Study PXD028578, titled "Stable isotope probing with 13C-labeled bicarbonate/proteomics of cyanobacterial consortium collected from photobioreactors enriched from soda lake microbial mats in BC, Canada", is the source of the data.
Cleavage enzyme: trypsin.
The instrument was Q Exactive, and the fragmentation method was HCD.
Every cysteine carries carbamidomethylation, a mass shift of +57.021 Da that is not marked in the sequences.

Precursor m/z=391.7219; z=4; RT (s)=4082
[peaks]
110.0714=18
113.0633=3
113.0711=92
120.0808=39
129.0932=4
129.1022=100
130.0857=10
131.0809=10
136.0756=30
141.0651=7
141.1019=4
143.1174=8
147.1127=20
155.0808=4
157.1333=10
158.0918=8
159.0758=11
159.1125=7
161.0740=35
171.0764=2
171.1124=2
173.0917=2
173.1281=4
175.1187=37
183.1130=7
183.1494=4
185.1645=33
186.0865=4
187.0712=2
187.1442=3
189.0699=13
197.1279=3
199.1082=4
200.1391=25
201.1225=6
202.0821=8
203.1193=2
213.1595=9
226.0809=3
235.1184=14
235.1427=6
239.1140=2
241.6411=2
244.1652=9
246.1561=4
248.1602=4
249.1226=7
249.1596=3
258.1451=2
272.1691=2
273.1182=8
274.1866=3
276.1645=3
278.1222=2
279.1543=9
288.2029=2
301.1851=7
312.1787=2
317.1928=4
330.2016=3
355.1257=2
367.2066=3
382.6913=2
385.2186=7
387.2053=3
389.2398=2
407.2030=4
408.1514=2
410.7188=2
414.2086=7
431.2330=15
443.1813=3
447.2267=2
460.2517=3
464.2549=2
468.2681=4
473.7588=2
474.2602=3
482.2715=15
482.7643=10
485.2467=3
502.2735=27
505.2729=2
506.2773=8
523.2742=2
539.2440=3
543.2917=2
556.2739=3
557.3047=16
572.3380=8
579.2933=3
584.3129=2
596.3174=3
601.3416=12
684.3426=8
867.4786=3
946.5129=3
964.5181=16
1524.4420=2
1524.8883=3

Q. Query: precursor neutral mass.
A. By the relation M = (m/z − 1.00728) × 4, M is 1562.858 Da.

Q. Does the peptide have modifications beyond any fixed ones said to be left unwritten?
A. The answer is no.

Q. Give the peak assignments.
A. 110.0714 -> imm(H), 129.1022 -> y(1)-H2O, 130.0857 -> y(1)-NH3, 147.1127 -> y(1), 161.0740 -> a(2), 189.0699 -> b(2), 241.6411 -> y(4)^2+, 248.1602 -> y(2), 367.2066 -> y(3)-H2O, 385.2186 -> y(3), 464.2549 -> y(4)-H2O, 473.7588 -> y(9)-H2O^2+, 482.2715 -> y(4), 482.7643 -> y(9)^2+, 579.2933 -> y(5)-NH3, 596.3174 -> y(5), 867.4786 -> y(8), 946.5129 -> y(9)-H2O, 964.5181 -> y(9)

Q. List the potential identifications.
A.
- GMVLAKPGTINPHTK | 99%

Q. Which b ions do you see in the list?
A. b2.

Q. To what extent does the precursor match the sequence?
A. The calculated m/z is 391.7223, so the error is -1.1 ppm.

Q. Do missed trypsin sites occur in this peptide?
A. Missed cleavages: none.

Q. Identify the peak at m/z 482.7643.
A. What appears at m/z 482.7643 is y(9)^2+, namely the last 9 residues (PGTINPHTK), charge 2+.